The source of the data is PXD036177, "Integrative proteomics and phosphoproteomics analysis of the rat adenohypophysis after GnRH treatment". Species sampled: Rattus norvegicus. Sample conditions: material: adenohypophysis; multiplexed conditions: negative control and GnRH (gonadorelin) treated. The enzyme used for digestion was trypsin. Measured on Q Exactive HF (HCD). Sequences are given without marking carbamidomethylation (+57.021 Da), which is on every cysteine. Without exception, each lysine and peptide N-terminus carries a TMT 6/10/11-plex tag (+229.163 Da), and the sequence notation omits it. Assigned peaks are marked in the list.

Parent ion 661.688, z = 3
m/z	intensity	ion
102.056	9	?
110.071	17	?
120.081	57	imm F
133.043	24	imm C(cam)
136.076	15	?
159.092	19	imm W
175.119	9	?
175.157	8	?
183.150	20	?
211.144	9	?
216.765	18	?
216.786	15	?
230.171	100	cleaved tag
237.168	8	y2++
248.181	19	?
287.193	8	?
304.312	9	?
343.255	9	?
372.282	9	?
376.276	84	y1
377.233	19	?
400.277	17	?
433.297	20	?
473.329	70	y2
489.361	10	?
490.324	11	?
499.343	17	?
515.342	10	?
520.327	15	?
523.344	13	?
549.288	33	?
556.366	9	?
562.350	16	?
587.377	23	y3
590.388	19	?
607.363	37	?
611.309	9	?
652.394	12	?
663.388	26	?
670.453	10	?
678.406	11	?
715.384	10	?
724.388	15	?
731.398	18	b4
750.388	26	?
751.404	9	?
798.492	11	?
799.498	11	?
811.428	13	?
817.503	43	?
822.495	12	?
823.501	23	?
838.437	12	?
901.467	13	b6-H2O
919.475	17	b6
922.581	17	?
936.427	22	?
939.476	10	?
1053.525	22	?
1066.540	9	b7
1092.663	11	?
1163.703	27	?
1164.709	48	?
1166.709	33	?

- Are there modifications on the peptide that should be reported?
  No modification to report.

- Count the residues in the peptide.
  13 residues.

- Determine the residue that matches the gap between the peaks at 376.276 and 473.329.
  gap=97.053; residue=proline (P); residue mass=97.053

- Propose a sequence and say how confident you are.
  VTWDSTFCAVNPK
Reliability: very high
Alternatives: none found

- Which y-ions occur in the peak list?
  y1, y2 and y3.

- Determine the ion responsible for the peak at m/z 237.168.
  m/z 237.168 is due to y2++, that is, the last 2 residues (PK), charge 2+.

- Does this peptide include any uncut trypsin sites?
  No.

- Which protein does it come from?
  Coronin-1B (Coro1b, O89046), residues 34 to 46.